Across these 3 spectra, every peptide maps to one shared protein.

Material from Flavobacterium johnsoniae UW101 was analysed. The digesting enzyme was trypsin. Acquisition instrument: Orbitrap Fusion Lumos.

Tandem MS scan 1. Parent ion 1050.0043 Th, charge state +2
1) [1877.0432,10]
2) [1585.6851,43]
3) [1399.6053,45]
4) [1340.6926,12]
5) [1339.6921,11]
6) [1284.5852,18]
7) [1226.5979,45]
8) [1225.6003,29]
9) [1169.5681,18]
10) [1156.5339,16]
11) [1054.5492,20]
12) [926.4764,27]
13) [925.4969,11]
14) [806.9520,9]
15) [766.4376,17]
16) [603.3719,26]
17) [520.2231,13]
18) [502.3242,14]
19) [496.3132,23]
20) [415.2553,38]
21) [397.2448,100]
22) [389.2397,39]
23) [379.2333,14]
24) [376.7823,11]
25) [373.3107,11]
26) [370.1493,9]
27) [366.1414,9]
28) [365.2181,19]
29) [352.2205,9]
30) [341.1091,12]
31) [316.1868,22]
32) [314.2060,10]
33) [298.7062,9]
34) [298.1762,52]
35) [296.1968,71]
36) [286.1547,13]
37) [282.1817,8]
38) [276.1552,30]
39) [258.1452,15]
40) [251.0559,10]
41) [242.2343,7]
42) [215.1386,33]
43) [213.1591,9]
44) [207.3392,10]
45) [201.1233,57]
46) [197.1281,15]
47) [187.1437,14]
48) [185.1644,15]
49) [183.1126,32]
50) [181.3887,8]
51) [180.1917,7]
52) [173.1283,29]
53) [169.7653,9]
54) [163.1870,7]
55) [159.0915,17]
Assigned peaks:
- 276.1552: y2
- 389.2397: y3
- 502.3242: y4
- 603.3719: y5
- 766.4376: y6
- 1284.5852: y10
- 1399.6053: y11
- 1585.6851: y12
- 201.1233: b2
- 314.2060: b3
- 415.2553: b4
- 258.1452: y2-H2O
- 183.1126: b2-H2O
- 296.1968: b3-H2O
- 397.2448: b4-H2O
- 496.3132: b5-H2O
- 173.1283: a2
- 187.1437: int. TL-CO
- 197.1281: int. TL-H2O
- 215.1386: int. TL
- 286.1547: int. VW
- 298.1762: int. TLT-H2O
- 316.1868: int. TLT
- 159.0915: imm(W)
Peptide: VTLTVWDENDC(cam)YTIIEK (99%)

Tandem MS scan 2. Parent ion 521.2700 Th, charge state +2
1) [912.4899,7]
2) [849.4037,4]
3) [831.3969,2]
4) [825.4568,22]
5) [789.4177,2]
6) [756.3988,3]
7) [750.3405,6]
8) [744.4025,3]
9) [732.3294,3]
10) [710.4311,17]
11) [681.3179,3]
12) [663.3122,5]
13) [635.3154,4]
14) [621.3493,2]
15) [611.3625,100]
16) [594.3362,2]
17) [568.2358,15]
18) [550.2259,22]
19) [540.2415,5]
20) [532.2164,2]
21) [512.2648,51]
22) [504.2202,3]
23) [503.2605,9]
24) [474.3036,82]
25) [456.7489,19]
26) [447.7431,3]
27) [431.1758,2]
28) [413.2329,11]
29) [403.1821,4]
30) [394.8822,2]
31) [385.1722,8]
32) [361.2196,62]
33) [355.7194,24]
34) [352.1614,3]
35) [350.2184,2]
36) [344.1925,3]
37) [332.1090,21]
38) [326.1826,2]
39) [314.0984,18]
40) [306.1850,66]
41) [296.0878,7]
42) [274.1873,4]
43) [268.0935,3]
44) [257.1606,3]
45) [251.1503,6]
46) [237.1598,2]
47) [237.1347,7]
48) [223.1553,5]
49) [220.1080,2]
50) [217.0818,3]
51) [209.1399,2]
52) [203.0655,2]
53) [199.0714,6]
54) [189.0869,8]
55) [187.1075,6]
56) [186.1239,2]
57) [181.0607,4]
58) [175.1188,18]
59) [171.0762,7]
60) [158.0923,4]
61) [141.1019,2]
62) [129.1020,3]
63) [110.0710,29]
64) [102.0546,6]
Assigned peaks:
- 175.1188: y1
- 274.1873: y2
- 361.2196: y3
- 474.3036: y4
- 611.3625: y5
- 306.1850: y5 2+
- 710.4311: y6
- 355.7194: y6 2+
- 825.4568: y7
- 413.2329: y7 2+
- 912.4899: y8
- 456.7489: y8 2+
- 217.0818: b2
- 332.1090: b3
- 431.1758: b4
- 568.2358: b5
- 681.3179: b6
- 158.0923: y1-NH3
- 257.1606: y2-NH3
- 344.1925: y3-NH3
- 594.3362: y5-NH3
- 447.7431: y8-H2O 2+
- 199.0714: b2-H2O
- 314.0984: b3-H2O
- 550.2259: b5-H2O
- 663.3122: b6-H2O
- 750.3405: b7-H2O
- 849.4037: b8-H2O
- 102.0546: a1
- 189.0869: a2
- 403.1821: a4
- 540.2415: a5
- 512.2648: prec-H2O 2+
- 187.1075: int. SV
- 203.0655: int. SD
- 209.1399: int. VH-CO
- 223.1553: int. HI-CO
- 237.1347: int. VH
- 251.1503: int. HI
- 350.2184: int. VHI
- 352.1614: int. DVH
- 110.0710: imm(H)
Peptide: ESDVHISVR (99%)

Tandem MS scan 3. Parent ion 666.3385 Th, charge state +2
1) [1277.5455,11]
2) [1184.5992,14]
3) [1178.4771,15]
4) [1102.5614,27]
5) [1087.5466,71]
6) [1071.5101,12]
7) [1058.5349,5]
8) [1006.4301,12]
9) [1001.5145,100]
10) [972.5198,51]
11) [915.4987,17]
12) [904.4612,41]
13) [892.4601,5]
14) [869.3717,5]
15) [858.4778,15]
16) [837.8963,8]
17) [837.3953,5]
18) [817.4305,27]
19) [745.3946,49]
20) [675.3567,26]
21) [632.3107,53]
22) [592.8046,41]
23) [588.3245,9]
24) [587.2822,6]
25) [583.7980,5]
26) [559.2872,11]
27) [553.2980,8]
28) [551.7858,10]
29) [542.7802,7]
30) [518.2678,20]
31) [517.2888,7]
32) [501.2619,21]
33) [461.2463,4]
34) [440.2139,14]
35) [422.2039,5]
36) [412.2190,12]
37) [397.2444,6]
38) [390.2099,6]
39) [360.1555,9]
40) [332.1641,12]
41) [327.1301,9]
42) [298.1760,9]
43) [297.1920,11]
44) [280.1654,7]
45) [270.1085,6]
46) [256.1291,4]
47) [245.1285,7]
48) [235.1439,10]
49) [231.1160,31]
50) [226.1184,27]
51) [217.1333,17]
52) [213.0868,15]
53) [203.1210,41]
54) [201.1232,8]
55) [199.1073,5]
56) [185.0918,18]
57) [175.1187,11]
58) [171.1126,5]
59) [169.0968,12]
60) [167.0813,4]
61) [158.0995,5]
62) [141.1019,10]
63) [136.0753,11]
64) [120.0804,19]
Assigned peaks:
- 175.1187: y1
- 390.2099: y3
- 461.2463: y4
- 518.2678: y5
- 632.3107: y6
- 745.3946: y7
- 858.4778: y8
- 915.4987: y9
- 972.5198: y10
- 1087.5466: y11
- 1184.5992: y12
- 592.8046: y12 2+
- 245.1285: b2
- 360.1555: b3
- 587.2822: b6
- 583.7980: y12-H2O 2+
- 217.1333: a2
- 332.1641: a3
- 559.2872: a6
- 270.1085: int. PDG
- 327.1301: int. PDGG
- 440.2139: int. PDGGL
- 553.2980: int. PDGGLI
- 120.0804: imm(F)
Peptide: FPDGGLINGATNR (99%)

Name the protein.
Two component regulator three Y domain protein (Fjoh_0602, A5FMD2).